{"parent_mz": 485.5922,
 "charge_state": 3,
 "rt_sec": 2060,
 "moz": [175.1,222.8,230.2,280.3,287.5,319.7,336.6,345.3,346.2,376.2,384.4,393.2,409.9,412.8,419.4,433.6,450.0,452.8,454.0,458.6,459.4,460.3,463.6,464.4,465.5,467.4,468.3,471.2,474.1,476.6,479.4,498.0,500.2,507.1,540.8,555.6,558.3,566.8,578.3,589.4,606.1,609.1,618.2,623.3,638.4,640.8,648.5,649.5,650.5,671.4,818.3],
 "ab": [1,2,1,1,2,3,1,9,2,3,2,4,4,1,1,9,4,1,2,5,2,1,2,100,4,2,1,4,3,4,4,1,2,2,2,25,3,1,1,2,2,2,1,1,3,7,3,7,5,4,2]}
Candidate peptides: {"[TMT6plex]-GYGVM[Oxidation]EEIRR": "90%"}
Molecular formula: C59[13C]4H104N17[15N]O19S | Theoretical neutral mass: 1453.7550 Da | Mass error: -0.2 ppm | Matched intensity: 3% | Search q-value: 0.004 | From protein: Kelch-like protein 18 (KLHL18, O94889) | Organism: Homo sapiens | Observed mass: 1453.755 Da
Interpreted peaks: 640.8 is b9^2

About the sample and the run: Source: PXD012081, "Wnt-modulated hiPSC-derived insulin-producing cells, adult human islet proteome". Organism of origin: Homo sapiens. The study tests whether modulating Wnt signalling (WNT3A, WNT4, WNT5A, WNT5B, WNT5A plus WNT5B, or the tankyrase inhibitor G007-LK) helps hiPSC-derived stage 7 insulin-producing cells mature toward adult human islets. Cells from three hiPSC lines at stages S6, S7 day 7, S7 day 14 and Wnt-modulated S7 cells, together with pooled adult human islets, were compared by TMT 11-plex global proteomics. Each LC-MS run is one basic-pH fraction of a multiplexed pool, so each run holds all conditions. Proteins were digested with trypsin. Precursors were fragmented using CID; instrument: Orbitrap Fusion. MS2 resolution: low (0.5 m/z tolerance).